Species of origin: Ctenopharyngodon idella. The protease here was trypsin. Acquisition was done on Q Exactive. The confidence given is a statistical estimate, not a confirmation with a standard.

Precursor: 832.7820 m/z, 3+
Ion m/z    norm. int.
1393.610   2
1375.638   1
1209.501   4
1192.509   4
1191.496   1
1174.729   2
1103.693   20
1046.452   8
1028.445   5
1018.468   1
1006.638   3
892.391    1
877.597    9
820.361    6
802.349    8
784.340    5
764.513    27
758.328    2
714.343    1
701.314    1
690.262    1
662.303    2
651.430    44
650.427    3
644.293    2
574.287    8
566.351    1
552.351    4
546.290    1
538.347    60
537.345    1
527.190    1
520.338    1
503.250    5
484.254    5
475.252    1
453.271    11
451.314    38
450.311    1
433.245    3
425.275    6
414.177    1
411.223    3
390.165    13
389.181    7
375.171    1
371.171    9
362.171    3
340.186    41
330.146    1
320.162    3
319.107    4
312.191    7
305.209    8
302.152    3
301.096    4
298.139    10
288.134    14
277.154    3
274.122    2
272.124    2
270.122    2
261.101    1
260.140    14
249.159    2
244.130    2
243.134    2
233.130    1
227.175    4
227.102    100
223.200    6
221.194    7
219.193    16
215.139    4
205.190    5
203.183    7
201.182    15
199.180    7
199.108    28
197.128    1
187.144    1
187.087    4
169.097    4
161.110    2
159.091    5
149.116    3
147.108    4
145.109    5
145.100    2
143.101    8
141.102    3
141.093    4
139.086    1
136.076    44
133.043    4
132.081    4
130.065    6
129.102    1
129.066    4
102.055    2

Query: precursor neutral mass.
Mass (neutral) 2495.324 Da, computed as (m/z − 1.00728) × 3.

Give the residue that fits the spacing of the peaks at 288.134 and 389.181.
Measured gap 101.047 versus residue mass 101.048: a match to threonine (T).

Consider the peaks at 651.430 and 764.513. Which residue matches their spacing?
The gap equals 113.083 and corresponds to leucine or isoleucine (L/I), which has a residue mass of 113.084.

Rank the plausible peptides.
{"TWTLC[Carbamidomethyl]GTPEYLAPEIILSK[iTRAQ8plex]": "almost certain"}

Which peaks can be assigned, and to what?
Imm-E = 102.055, Imm-C(cam) = 133.043, Imm-Y = 136.076, int(AP-CO) = 141.102, Imm-W = 159.091, int(AP) = 169.097, int(TL-CO) = 187.144, int(TL-H2O) = 197.128, int(TP) = 199.108, int(II-CO) = 199.180, int(TL) = 215.139, int(PE) = 227.102, int(II) = 227.175, int(EI) = 243.134, int(YL-CO) = 249.159, a2+ = 260.140, b2-H2O+ = 270.122, int(LC[Carbamidomethyl]) = 274.122, int(YL) = 277.154, b2+ = 288.134, int(APE) = 298.139, int(C[Carbamidomethyl]GT-H2O) = 301.096, whole tag = 305.209, int(C[Carbamidomethyl]GT) = 319.107, int(PEI) = 340.186, b3-H2O+ = 371.171, b3+ = 389.181, int(PEY) = 390.165, int(LAPE) = 411.223, y1+ = 451.314, int(PEII) = 453.271, b4-H2O+ = 484.254, int(PEYL) = 503.250, y2-H2O+ = 520.338, y2+ = 538.347, y7++ = 552.351, int(PEIIL) = 566.351, int(PEYLA) = 574.287, y3+ = 651.430, y4+ = 764.513, b7-H2O+ = 802.349, b7+ = 820.361, y5+ = 877.597, y6+ = 1006.638, b9-H2O+ = 1028.445, b9+ = 1046.452, y7+ = 1103.693, y8+ = 1174.729, b10-H2O+ = 1191.496, b12-H2O+ = 1375.638

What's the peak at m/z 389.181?
Ion b3+ is the peak at m/z 389.181: the first 3 residues (TWT), charge 1+.

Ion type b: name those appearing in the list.
b2, b3, b7 and b9.